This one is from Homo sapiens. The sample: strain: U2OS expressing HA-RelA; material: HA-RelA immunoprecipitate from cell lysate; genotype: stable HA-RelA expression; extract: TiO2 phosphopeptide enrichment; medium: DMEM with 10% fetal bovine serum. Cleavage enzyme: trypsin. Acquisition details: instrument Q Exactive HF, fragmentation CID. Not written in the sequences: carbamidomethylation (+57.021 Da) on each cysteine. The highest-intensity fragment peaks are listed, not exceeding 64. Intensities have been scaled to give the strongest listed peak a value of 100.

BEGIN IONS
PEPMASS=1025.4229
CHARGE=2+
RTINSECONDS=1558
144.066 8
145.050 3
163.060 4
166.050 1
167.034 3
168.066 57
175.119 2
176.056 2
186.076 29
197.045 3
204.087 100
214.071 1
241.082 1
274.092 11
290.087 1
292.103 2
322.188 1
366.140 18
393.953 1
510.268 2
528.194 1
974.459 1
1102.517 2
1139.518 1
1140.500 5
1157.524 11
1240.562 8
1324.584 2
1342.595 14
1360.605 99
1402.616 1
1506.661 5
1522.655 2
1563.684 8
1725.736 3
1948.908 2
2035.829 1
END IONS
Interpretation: EEQYNSTFR plus an N-glycan near 876 Da; its composition is open (0.90)
Measured neutral mass: 2048.831 Da
Peak assignments: 144.066 is HexNAc fragment oxonium, 168.066 is HexNAc-2H2O oxonium, 175.119 is y_1, 186.076 is HexNAc-H2O oxonium, 204.087 is HexNAc oxonium, 241.082 is b_2-H2O, 322.188 is y_2, 366.140 is HexHexNAc oxonium, 510.268 is y_4, 528.194 is Hex2HexNAc oxonium, 1522.655 is Y1+Fuc, 1725.736 is Y2+Fuc